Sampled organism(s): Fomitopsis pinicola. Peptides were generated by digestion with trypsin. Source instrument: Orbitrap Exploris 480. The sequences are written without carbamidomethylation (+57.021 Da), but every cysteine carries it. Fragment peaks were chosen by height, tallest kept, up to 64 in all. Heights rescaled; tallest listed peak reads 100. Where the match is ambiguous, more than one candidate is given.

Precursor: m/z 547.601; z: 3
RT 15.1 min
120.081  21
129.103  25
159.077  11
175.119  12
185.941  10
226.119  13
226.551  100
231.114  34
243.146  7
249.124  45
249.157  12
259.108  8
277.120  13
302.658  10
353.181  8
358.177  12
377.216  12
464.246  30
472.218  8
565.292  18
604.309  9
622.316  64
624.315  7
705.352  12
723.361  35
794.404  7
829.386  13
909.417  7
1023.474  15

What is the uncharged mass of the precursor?
First m/z − 1.00728, then × 3: 1639.781 Da.

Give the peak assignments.
y1 +R = 175.119 | y3 +TT = 377.216 | y4 +S = 464.246 | y5 +T = 565.292 | y6 +G = 622.316 | y7 +T = 723.361 | y8 +A = 794.404 | y9 +D = 909.417 | y10 +N = 1023.474 | b2 +EF = 277.120 | y6-H2O = 604.309 | y6-H2O 2+ = 302.658 | y7-H2O = 705.352 | y7-H2O 2+ = 353.181 | b2-H2O = 259.108 | b3-H2O = 358.177 | b4-H2O = 472.218 | b7-H2O = 829.386 | a2 = 249.124 | internal TG = 159.077 | internal NK = 243.146 | immonium F = 120.081

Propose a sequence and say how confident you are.
EFVNKNDATGTSTTR (firm)